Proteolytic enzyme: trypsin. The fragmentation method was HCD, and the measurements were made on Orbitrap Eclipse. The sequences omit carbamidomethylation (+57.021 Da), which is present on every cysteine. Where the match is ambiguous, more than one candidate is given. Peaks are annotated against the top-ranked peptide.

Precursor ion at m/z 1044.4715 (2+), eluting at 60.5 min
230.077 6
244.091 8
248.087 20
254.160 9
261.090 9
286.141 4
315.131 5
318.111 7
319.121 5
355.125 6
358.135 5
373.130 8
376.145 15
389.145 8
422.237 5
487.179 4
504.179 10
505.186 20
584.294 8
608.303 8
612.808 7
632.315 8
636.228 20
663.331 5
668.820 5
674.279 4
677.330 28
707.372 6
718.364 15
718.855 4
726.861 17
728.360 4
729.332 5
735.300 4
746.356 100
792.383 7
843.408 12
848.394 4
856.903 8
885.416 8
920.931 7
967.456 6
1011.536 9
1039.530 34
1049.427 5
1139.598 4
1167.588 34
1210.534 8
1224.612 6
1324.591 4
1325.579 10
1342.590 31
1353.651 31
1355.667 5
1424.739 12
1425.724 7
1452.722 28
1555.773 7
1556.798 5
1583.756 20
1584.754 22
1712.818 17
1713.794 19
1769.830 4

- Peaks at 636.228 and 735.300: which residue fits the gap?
  Difference 99.072, in line with valine (V) (residue mass 99.068).

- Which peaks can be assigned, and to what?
  - 230.077: y2-H2O
- 244.091: GAD internal
- 248.087: y2
- 254.160: b2
- 261.090: ME internal
- 286.141: GEV internal
- 315.131: QGE internal
- 318.111: MEG internal
- 319.121: y3
- 358.135: y4-H2O
- 376.145: y4
- 389.145: MEGA internal
- 422.237: PPVQ internal
- 487.179: y5-H2O
- 505.186: y5
- 584.294: b10++
- 608.303: PPVQGE internal
- 612.808: b11++
- 632.315: b5
- 636.228: y6
- 668.820: b12-NH3++
- 677.330: b12++
- 718.364: a6
- 726.861: b13++
- 729.332: b6-NH3
- 735.300: y7
- 746.356: b6
- 792.383: b14++
- 843.408: b7
- 848.394: b15-NH3++
- 856.903: b15++
- 885.416: b16++
- 920.931: b17++
- 1011.536: a9
- 1039.530: b9
- 1049.427: y10
- 1139.598: a10
- 1167.588: b10
- 1224.612: b11
- 1324.591: y13-H2O
- 1342.590: y13
- 1353.651: b12
- 1452.722: b13
- 1555.773: a14
- 1583.756: b14
- 1584.754: b14 13C
- 1712.818: b15
- 1769.830: b16

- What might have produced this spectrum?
  RPQYSNPPVQGEVMEGADN
Confidence: 0.99